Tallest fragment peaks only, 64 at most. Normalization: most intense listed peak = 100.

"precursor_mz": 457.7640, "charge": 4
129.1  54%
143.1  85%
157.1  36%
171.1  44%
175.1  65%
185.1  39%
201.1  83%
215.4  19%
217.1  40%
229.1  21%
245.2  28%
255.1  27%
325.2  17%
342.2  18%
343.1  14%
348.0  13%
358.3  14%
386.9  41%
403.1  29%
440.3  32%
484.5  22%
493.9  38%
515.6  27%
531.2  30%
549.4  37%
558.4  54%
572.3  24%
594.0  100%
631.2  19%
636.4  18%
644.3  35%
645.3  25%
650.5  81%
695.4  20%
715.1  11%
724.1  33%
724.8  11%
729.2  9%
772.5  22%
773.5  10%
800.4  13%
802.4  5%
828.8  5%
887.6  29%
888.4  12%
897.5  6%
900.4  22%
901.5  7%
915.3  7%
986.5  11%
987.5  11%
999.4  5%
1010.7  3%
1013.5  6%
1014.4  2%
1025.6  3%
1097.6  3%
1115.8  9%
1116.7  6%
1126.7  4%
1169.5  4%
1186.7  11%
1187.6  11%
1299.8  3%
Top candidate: AVNPFLAEVDKLKLDR (prob. 0.99)
PTMs: none | Theoretical neutral mass: 1827.0254 Da | Precursor error: +0.8 ppm | Intensity explained: 54% | Bond coverage: 13 of 15 | Observed mass: 1827.027 Da
What each peak is: 175.1 [y1], 403.1 [y3], 531.2 [y4], 644.3 [y5], 386.9 [y6^2], 887.6 [y7], 986.5 [y8], 493.9 [y8^2], 558.4 [y9^2], 1186.7 [y10], 594.0 [y10^2], 1299.8 [y11], 650.5 [y11^2], 724.1 [y12^2], 515.6 [y13^3], 171.1 [b2], 157.1 [y1-H2O], 1097.6 [y9-H2O], 549.4 [y9-H2O^2], 1169.5 [y10-NH3], 695.4 [b7-H2O], 143.1 [a2], 772.5 [y6 or y13^2]

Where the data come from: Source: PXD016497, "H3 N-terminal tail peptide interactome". The biological source of the sample is Xenopus laevis. Peptides were generated by digestion with trypsin. Fragmentation was carried out by HCD, with Orbitrap Fusion as the instrument. The fragment scans are low resolution (about ±0.5 m/z).